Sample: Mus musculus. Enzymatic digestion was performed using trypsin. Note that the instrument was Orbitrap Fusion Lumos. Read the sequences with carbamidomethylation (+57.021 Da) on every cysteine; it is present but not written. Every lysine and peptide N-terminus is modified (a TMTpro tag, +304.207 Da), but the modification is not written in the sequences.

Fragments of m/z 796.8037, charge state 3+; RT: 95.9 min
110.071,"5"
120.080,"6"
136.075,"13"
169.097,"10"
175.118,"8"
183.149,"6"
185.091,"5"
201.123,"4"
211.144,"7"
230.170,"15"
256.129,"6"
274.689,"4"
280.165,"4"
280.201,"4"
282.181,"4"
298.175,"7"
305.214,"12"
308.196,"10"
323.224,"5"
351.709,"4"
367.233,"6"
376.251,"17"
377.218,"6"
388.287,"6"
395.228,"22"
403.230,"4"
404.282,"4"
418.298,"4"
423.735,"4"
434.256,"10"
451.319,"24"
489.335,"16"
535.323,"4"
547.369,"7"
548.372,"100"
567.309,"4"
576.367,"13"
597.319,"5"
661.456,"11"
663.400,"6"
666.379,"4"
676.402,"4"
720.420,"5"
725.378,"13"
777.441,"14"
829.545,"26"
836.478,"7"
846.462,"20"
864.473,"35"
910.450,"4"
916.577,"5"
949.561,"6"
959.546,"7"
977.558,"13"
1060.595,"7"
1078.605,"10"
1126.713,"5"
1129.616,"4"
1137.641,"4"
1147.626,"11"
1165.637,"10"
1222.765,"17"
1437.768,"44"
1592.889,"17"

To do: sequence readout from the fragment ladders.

From precursor m/z 796.8037 and charge 3+, the neutral mass comes to 2387.389 Da.

y series | from C-terminus | start H2O + H+ (19.018):
y1 451.319: +432.301 = K(+304.21)
y2 548.372: +97.053 = P
y3 661.456: +113.084 = L/I
y5 829.545: +168.089 = a gap that could be A + P
y6 916.577: +87.032 = S
y8 1126.713: +210.136 = a gap that could be L/I + P
Between the last y ion and the whole peptide (MH+): 1261.68 = a gap that this step does not resolve

In the b series, reading runs from the N-terminus and begins at a proton (1.007):
b1 376.251: +375.244 = A with the terminal +304.21
b2 489.335: +113.084 = L/I
b3 576.367: +87.032 = S
b4 663.400: +87.033 = S
b5 720.420: +57.020 = G
b6 777.441: +57.021 = G
b7 864.473: +87.032 = S
b8 977.558: +113.085 = L/I
b9 1078.605: +101.047 = T
b10 1165.637: +87.032 = S

Between the cleavages of b 1165.637 and y 1126.713, by the precursor mass: 97.05 = P

These singly charged ions give only part of the sequence: ALSSGGSLTSP[210.136 Da]S[168.089 Da]LPK. L is written for L/I.

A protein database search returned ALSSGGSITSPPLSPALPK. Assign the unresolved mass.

- PL: calculated 210.137, observed 210.136
- PA: calculated 168.090, observed 168.089
Peptide mass: 2387.392 Da (calculated).

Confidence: very high
Explained peaks: {"548.372": "y2", "864.473": "b7", "829.545": "y5", "451.319": "y1", "395.228": "SPPL internal", "846.462": "b7-H2O", "376.251": "b1", "489.335": "b2", "777.441": "b6", "977.558": "b8", "576.367": "b3", "305.214": "tag ion", "1147.626": "b10-H2O", "661.456": "y3", "1078.605": "b9", "308.196": "PPL internal", "169.097": "PA internal", "1165.637": "b10", "298.175": "PLS internal", "836.478": "a7", "211.144": "PL internal", "1060.595": "b9-H2O", "959.546": "b8-H2O", "183.149": "PL-CO internal", "256.129": "SPA internal", "663.400": "b4", "949.561": "a8", "720.420": "b5", "1126.713": "y8", "185.091": "SP internal", "916.577": "y6", "282.181": "PAL internal", "201.123": "LS internal", "1137.641": "a10", "274.689": "y2++", "280.165": "PLS-H2O internal"}